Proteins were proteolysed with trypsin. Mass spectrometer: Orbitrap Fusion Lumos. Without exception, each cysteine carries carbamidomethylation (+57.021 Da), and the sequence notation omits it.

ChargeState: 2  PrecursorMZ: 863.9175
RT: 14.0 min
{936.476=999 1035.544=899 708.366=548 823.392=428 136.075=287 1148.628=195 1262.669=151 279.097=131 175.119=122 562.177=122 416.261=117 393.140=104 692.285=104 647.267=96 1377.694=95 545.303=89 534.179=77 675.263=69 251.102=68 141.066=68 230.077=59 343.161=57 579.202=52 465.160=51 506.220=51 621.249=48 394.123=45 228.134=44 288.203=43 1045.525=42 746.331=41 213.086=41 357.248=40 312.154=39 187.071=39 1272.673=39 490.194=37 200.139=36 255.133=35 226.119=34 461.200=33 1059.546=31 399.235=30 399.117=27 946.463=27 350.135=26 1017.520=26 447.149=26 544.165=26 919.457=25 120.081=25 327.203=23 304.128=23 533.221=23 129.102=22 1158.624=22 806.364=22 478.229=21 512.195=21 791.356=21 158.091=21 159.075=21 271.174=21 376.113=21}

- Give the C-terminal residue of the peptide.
  R, that is, arginine.

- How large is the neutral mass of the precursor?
  The calculation (m/z − 1.00728) × 2 returns 1725.820 Da.

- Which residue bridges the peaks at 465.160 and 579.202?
  gap=114.042; residue=asparagine (N); residue mass=114.043

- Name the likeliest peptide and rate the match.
  ADYDNLVLDYEQLR
Posterior probability: 0.99

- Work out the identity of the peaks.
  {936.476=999[y7] 1035.544=899[y8] 708.366=548[y5] 823.392=428[y6] 136.075=287[immonium Y] 1148.628=195[y9] 1262.669=151[y10] 279.097=131[int DY] 175.119=122[y1] 562.177=122[b5-NH3] 416.261=117[y3] 393.140=104[int YDN] 692.285=104[b6] 647.267=96[?] 1377.694=95[y11] 545.303=89[y4] 534.179=77[?] 675.263=69[b6-NH3] 251.102=68[int DY-CO] 141.066=68[?] 230.077=59[int DN] 343.161=57[int DNL] 579.202=52[b5] 465.160=51[b4] 506.220=51[int YDNL] 621.249=48[?] 394.123=45[int DYD] 228.134=44[int NL] 288.203=43[y2] 1045.525=42[?] 746.331=41[?] 213.086=41[?] 357.248=40[?] 312.154=39[?] 187.071=39[b2] 1272.673=39[?] 490.194=37[?] 200.139=36[int NL-CO] 255.133=35[?] 226.119=34[?] 461.200=33[?] 1059.546=31[?] 399.235=30[y3-NH3] 399.117=27[?] 946.463=27[?] 350.135=26[b3] 1017.520=26[?] 447.149=26[b4-H2O] 544.165=26[?] 919.457=25[y7-NH3] 120.081=25[?] 327.203=23[int NLV] 304.128=23[?] 533.221=23[?] 129.102=22[?] 1158.624=22[?] 806.364=22[y6-NH3] 478.229=21[?] 512.195=21[?] 791.356=21[b7] 158.091=21[y1-NH3] 159.075=21[a2] 271.174=21[y2-NH3] 376.113=21[?]}

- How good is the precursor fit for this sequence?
  Compared with the calculated m/z (863.9178), the error amounts to -0.3 ppm.

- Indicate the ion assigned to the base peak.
  The ion y7 accounts for m/z 936.476: the last 7 residues (LDYEQLR), charge 1+.